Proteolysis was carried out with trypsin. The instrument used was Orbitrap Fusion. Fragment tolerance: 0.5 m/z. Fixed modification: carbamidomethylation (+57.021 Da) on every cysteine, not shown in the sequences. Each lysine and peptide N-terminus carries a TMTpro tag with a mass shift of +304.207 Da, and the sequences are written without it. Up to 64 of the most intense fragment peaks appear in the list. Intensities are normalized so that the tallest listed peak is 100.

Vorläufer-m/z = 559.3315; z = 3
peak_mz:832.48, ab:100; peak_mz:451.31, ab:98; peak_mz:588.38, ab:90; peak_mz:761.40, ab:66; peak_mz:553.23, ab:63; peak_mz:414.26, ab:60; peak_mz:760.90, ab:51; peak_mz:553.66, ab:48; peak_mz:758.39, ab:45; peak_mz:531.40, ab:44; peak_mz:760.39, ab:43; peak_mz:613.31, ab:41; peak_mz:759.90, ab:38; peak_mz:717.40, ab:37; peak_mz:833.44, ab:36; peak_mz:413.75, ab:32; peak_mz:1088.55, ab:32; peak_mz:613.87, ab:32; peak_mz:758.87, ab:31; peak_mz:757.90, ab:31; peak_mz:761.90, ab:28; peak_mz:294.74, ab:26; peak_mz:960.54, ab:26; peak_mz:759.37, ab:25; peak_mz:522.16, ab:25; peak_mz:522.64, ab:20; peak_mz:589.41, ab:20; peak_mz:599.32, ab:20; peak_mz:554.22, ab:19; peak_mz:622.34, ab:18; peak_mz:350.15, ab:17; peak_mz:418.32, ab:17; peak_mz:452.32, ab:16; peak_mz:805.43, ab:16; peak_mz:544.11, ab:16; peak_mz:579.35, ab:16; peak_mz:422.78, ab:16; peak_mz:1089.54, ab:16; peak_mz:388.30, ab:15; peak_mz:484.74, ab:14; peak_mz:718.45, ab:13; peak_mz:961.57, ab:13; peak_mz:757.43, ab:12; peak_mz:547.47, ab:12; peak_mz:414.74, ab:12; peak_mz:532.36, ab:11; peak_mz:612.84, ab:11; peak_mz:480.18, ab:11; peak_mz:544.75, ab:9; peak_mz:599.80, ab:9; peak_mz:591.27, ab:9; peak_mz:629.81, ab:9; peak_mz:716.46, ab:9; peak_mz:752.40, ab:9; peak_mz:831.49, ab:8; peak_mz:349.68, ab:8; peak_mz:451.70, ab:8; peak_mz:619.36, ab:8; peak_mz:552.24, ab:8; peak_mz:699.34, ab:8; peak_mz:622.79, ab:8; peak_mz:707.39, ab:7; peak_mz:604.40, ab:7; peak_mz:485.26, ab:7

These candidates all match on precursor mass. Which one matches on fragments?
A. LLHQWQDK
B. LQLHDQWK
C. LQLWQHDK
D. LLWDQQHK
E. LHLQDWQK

It's D: LLWDQQHK. The number of matched b and y ions is 5 for A, 4 for B, 5 for C, 14 for D and 5 for E.

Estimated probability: 99%
Interpreted peaks:
451.31: y1
588.38: y2
294.74: y2^2
716.46: y3
422.78: y4^2
480.18: y5^2
629.81: y7^2
418.32: b1
531.40: b2
717.40: b3
832.48: b4
960.54: b5
1088.55: b6
544.75: b6^2
613.31: b7^2
604.40: b7-H2O^2
553.23: prec-H2O^3
532.36: b2 M+1
589.41: y2 M+1
718.45: b3 M+1
833.44: b4 M+1
961.57: b5 M+1
1089.54: b6 M+1